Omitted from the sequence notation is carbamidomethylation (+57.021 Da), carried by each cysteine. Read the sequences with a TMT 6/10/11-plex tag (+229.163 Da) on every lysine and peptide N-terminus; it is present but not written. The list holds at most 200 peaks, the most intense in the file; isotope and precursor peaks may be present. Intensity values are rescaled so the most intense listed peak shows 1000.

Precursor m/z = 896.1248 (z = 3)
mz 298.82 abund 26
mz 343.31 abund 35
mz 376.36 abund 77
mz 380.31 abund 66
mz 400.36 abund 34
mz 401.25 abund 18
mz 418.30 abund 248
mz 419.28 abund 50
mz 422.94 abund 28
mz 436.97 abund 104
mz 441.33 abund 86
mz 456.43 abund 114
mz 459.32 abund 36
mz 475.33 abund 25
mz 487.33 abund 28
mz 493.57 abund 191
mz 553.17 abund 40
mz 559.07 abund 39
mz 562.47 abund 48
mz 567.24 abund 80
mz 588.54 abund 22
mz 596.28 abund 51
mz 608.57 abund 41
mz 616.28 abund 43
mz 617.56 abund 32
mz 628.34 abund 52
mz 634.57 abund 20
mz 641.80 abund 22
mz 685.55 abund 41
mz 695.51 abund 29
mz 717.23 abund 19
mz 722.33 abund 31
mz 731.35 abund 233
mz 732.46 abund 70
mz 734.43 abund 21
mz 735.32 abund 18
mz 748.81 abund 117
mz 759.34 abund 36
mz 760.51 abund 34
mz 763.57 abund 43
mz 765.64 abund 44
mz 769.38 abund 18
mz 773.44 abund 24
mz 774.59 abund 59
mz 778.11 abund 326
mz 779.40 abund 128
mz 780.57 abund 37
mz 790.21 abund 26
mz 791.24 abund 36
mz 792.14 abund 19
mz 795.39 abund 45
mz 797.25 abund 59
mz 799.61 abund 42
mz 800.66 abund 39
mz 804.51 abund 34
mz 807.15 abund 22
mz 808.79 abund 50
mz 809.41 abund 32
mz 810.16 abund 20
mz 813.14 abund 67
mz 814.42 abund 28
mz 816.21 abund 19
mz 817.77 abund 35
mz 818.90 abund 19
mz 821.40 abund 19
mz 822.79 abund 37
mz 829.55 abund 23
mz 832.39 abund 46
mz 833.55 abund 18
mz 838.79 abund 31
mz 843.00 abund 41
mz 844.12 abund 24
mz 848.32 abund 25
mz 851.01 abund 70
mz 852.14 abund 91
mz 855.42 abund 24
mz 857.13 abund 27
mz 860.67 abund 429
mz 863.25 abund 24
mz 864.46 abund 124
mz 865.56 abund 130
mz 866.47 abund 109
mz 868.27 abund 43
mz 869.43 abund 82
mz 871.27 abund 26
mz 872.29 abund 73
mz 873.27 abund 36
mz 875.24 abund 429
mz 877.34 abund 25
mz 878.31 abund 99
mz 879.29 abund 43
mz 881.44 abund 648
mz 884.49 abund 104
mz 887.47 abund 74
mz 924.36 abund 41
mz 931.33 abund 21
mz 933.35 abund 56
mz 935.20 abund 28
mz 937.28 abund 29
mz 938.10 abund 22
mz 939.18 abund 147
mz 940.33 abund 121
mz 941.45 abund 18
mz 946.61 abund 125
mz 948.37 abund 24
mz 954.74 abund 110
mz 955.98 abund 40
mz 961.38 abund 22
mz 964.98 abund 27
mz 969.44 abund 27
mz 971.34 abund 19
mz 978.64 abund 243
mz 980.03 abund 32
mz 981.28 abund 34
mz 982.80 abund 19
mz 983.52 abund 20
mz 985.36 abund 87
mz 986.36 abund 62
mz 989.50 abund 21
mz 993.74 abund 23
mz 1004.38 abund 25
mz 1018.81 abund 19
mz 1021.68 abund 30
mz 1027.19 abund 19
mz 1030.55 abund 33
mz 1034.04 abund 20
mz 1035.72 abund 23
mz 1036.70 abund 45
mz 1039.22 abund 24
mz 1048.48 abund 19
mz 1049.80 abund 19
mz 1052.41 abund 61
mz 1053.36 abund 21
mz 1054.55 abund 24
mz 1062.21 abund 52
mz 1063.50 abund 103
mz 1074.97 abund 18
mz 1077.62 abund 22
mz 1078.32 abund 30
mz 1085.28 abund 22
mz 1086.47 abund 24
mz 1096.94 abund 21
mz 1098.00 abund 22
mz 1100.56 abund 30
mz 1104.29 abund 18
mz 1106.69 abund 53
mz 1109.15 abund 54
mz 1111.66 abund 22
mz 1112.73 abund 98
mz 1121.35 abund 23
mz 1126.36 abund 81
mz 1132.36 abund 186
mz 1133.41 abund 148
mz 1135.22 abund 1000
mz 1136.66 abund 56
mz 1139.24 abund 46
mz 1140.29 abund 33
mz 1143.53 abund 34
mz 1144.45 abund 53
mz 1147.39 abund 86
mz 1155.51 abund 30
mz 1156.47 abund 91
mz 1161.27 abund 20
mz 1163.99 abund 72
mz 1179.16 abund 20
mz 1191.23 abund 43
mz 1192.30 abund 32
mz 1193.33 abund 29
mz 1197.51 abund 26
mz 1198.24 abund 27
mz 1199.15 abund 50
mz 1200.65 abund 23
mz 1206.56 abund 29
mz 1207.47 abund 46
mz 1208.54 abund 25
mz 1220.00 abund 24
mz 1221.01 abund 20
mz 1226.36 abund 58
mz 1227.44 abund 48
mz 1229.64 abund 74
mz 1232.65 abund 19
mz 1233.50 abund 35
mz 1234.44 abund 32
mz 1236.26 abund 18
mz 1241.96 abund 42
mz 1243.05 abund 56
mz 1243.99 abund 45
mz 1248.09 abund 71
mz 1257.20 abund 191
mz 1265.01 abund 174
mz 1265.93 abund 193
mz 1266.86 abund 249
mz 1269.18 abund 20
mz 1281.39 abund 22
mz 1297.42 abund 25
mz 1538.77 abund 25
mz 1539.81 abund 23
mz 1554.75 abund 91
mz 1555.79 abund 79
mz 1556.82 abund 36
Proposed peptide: TGAHYILFPCASSLCGCSVK (99%)
Chemical formula: C112[13C]8H190N28[15N]2O33S3 | Calculated mass: 2685.3483 Da | Precursor error: +1.6 ppm | Intensity explained: 19% | From protein: Protein FAM234A (FAM234A, Q9H0X4) | Order taken from the database: T1-H4, Y5-I6, P9-C10, G16-V19
Peak labels: 778.11 -> y12^2+, 731.35 -> b11^2+ or a5, 493.57 -> b7^2+, 1132.36 -> b8, 1133.41 -> b8 iso1, 939.18 -> y6, 779.40 -> y5, 954.74 -> b15^2+, 436.97 -> b6^2+, 1156.47 -> b19^2+, 1554.75 -> y12, 985.36 -> b7, 1555.79 -> y12 iso1, 872.29 -> b6, 986.36 -> b7 iso1, 1052.41 -> y7, 1226.36 -> y9, 596.28 -> b4, 1227.44 -> y9 iso1, 780.57 -> y5 iso1, 873.27 -> b6 iso1, 1297.42 -> y10, 1053.36 -> y7 iso1

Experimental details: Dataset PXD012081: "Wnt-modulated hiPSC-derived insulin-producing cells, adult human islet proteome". Taxonomy: Homo sapiens. Enzyme used for proteolysis: trypsin. Acquisition details: instrument Orbitrap Fusion, fragmentation CID. Fragment tolerance: 0.5 m/z.